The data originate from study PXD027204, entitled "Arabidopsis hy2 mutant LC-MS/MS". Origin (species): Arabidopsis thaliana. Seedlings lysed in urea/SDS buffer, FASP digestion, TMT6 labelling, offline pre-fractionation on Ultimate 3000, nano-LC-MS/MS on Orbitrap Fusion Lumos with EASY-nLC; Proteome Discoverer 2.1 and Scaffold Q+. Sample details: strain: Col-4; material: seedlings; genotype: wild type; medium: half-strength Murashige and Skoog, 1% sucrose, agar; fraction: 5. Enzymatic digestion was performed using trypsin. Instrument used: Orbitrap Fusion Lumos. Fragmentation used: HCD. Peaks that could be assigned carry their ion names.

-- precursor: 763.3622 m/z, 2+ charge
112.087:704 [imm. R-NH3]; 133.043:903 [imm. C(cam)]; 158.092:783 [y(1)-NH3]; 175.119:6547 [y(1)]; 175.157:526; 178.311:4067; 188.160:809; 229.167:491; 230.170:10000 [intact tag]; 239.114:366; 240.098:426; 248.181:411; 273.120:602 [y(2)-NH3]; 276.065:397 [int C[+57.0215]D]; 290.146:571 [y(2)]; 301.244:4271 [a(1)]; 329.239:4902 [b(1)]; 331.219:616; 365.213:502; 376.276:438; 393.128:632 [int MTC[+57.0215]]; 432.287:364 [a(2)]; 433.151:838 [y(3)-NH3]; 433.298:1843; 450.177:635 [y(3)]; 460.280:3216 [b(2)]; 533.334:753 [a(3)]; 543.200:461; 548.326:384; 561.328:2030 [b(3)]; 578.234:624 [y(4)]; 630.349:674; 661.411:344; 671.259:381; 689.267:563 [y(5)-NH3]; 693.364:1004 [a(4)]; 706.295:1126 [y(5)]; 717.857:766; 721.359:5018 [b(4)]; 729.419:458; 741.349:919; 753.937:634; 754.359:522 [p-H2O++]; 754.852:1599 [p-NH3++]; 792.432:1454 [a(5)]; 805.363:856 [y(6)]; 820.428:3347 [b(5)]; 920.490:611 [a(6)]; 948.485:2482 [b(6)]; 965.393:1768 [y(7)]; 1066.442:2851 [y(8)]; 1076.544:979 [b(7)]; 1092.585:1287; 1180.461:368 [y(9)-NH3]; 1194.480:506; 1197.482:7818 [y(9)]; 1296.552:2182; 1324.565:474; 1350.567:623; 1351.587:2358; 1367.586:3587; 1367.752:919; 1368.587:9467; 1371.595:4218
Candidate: [+229.1629]-VMTC[+57.0215]VQQC[+57.0215]DR
Match confidence: 99%
Molecular formula: C57[13C]4H105N18[15N]O20S3; Calculated monoisotopic mass: 1524.7050 Da; Error: +3.2 ppm; Explained intensity: 63%; Measured neutral mass: 1524.710 Da